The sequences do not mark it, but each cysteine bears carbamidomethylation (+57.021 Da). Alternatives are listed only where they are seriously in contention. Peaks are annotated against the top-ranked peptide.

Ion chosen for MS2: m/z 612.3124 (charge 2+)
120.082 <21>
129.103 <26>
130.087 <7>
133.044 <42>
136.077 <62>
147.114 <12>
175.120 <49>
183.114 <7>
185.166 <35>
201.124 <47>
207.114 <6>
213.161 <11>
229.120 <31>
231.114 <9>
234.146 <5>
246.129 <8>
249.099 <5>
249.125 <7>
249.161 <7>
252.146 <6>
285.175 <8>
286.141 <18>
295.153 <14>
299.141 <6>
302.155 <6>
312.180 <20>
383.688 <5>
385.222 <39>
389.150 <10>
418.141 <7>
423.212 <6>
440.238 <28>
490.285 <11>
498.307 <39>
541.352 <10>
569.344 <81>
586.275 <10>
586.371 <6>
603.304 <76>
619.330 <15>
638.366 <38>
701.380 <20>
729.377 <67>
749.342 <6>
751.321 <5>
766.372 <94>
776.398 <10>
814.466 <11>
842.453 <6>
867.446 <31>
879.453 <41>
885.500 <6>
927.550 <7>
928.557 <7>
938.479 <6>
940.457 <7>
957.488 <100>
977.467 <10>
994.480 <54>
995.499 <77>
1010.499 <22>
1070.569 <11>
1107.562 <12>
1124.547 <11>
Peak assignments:
ion	m/z
immonium F	120.08
y1	175.12
a2	201.12
b2	229.12
b3	286.14
y4	490.29
precursor-18^2	603.30
y5	619.33
y7	867.45
y8	938.48
y9	995.50
y10	1124.55
Candidate sequences:
1) VEGATFEMLAR (99%)
Explained intensity: 27% | Backbone bonds with an ion: 7 of 10 | Observed mass: 1222.610 Da | Stretches of unproven order: T5-F6, M8-A10

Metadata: This one is from Arabidopsis thaliana. Conditions of this sample: strain: Col-0; genotype: wild type; material: seedlings (cotyledons); treatment: lincomycin; time: 6 days after sowing; extract: soluble protein fraction. Protein digestion was performed with trypsin. Mass spectrometer: Q Exactive.